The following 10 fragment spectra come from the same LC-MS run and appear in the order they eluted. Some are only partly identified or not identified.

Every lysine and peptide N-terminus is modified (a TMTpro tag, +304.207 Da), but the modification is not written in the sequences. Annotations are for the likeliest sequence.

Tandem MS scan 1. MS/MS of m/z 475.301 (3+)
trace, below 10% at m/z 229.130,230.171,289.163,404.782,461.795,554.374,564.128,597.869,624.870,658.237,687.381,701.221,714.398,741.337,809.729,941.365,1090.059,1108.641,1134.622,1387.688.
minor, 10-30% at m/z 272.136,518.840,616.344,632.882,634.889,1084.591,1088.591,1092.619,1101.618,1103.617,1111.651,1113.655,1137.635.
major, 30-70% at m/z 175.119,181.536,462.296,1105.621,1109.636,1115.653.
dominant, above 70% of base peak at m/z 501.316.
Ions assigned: y1 at 175.119 | y2-17 at 272.136 | y2 at 289.163 | b2^2 at 404.782 | b3^2 at 462.296 | y4 at 501.316 | b4^2 at 518.840 | y5 at 616.344 | y6 at 687.381
What it could be:
#1 KADLVNR (fairly high, 95%)
Theoretical neutral mass: 1422.8804 Da
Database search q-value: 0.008
Protein: Programmed cell death 6-interacting protein (Pdcd6ip, Q9WU78)
Residues whose order the peaks leave open: none

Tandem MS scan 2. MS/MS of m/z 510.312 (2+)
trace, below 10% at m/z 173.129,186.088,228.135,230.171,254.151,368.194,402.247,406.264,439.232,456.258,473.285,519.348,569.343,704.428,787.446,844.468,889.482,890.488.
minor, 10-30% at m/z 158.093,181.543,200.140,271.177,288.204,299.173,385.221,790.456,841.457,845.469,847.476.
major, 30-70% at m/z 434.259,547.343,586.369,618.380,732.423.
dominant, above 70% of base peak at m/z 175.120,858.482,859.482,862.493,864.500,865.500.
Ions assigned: y1-17 at 158.093 | y1 at 175.120 | internal GAV at 228.135 | internal AGAV at 299.173 | y4-17 at 385.221 | y4 at 402.247 | a1 at 406.264 | b1 at 434.259 | y5-17 at 456.258 | y5 at 473.285 | a2 at 519.348 | b2 at 547.343 | y6-17 at 569.343 | y6 at 586.369 | b3 at 618.380
What it could be:
#1 ELAGAVR (low, 45%)

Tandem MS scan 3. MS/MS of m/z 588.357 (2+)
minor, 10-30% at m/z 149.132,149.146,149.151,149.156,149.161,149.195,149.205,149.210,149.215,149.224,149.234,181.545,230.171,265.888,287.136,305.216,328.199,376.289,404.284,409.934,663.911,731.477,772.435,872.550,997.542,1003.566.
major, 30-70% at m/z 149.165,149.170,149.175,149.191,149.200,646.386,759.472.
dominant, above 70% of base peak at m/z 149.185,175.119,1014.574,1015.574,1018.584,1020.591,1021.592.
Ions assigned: y1 at 175.119 | y2-17 at 287.136 | whole tag at 305.216 | a1 at 376.289 | b1 at 404.284 | b4 at 646.386 | a5 at 731.477 | b5 at 759.472 | y7 at 772.435 | b6 at 872.550
What it could be:
#1 VGQGLIER (medium, 75%)

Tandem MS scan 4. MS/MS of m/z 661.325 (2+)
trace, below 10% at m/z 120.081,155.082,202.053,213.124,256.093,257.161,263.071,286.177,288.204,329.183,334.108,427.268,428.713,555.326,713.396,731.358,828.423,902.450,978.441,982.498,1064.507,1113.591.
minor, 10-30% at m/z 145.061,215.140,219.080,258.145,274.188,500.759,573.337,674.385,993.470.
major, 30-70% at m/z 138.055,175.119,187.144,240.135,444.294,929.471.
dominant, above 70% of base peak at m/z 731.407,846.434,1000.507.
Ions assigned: none
What it could be: unidentified

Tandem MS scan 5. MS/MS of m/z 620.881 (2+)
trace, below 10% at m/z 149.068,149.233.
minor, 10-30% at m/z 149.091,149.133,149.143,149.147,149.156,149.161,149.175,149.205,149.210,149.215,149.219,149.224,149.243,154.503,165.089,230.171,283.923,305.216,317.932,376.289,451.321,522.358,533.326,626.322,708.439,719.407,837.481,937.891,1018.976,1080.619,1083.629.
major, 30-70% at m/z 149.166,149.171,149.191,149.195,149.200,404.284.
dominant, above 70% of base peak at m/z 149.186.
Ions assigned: none
What it could be: no confident match

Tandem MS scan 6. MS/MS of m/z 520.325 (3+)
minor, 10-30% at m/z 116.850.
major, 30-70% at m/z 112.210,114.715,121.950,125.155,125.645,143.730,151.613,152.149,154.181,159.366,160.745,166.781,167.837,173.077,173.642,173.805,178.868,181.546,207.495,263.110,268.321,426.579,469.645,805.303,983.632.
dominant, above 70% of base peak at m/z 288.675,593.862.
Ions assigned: none
What it could be: no peptide assigned

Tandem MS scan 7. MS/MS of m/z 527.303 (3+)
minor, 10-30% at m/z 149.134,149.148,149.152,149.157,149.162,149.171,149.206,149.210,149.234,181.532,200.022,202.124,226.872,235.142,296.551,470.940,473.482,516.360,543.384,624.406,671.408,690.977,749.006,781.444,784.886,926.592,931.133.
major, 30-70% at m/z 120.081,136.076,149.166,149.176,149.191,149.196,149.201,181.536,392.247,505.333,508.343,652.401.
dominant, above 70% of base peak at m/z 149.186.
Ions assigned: Imm-F at 120.081 | Imm-Y at 136.076 | b1 at 392.247 | b2 at 505.333 | y2 at 508.343 | a3 at 624.406 | b3 at 652.401 | y3 at 671.408 | b4 at 781.444
What it could be:
#1 SLFEQYGK (fairly high, 90%)
Theoretical neutral mass: 1578.8903 Da
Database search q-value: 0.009
Residues whose order the peaks leave open: G7-K8

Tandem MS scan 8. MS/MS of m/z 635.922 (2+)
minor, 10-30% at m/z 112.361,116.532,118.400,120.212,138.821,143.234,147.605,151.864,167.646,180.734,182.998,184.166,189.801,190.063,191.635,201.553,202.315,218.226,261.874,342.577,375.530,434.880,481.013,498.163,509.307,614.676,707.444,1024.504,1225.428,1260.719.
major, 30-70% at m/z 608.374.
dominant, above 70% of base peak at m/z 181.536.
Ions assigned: none
What it could be: no peptide assigned

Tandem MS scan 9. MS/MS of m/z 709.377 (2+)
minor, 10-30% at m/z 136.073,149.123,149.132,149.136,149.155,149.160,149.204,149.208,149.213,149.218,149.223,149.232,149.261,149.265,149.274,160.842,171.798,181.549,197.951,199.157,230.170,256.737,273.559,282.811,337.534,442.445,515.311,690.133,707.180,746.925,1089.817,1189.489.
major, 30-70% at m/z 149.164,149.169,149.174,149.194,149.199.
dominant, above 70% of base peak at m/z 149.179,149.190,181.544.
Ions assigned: y4 at 515.311
What it could be:
#1 SHTSEGPRSR (low, 60%)

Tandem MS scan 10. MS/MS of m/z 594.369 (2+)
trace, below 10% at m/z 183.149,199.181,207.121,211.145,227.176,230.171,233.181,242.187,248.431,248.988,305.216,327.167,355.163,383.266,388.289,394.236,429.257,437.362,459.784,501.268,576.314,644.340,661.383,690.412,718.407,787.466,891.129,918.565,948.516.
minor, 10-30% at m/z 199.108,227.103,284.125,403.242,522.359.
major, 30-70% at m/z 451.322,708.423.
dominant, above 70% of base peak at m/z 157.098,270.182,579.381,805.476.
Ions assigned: none
What it could be: no confident match

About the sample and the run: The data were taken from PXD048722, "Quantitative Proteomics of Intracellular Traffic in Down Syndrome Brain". Sample: Mus musculus. Sample conditions: strain: Ts65Dn x B6C3F1 offspring; material: cerebral cortex synaptic fraction; extract: Triton-insoluble synaptic fraction. Digestion of the proteins employed trypsin. Mass spectrometer: Orbitrap Fusion.